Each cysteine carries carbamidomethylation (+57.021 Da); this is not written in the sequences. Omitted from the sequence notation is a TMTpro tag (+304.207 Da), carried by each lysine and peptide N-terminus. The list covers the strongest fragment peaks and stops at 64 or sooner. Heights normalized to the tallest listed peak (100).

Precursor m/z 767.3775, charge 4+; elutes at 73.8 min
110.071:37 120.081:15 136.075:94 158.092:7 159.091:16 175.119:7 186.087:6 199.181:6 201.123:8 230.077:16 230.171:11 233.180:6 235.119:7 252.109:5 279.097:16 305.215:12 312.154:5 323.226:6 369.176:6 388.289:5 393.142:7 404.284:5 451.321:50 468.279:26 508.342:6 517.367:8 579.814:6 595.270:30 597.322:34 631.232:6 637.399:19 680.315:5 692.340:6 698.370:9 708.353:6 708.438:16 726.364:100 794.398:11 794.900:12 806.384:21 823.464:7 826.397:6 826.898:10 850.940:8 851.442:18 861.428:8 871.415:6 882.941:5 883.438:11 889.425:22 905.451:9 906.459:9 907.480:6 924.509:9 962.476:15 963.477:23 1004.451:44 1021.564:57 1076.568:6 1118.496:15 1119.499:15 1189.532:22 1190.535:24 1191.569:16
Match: YEEYDNAIITM[Oxidation]MNHPTDAWK [low, 50%] / YEEYDNAIITMM[Oxidation]NHPTDAWK [low, 50%]
These differ only in where the modification sits.
Observed mass: 3065.481 Da
Assignments, assuming the first: b3 at 726.364; imm(Y) at 136.075; y6 at 1021.564; y1 at 451.321; b5 at 1004.451; imm(H) at 110.071; b2 at 597.322; b1 at 468.279; b7 13C at 1190.535; b4 at 889.425; b7 at 1189.532; y2 at 637.399; YD internal at 279.097; DN internal at 230.077; y3 at 708.438; imm(W) at 159.091; b6 13C at 1119.499; b6 at 1118.496; y11-CH4SO^2 13C at 794.900; whole tag at 305.215; y11-CH4SO^2 at 794.398; y11^2 13C at 826.898; a3 at 698.370; y5 at 924.509; y12-CH4SO^2 at 850.940; a4 at 861.428; y4 at 823.464; YDN internal at 393.142; HP internal at 235.119; NA-CO internal at 158.092; y11^2 at 826.397; b4-H2O at 871.415; NA internal at 186.087; b3-H2O at 708.353; y7^2 at 579.814; y5-NH3 at 907.480; NH internal at 252.109; y12^2 at 882.941

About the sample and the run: Sample organism: Homo sapiens. Conditions of this sample: material: cells. Enzymatic digestion was performed using trypsin. Fragmentation mode: HCD.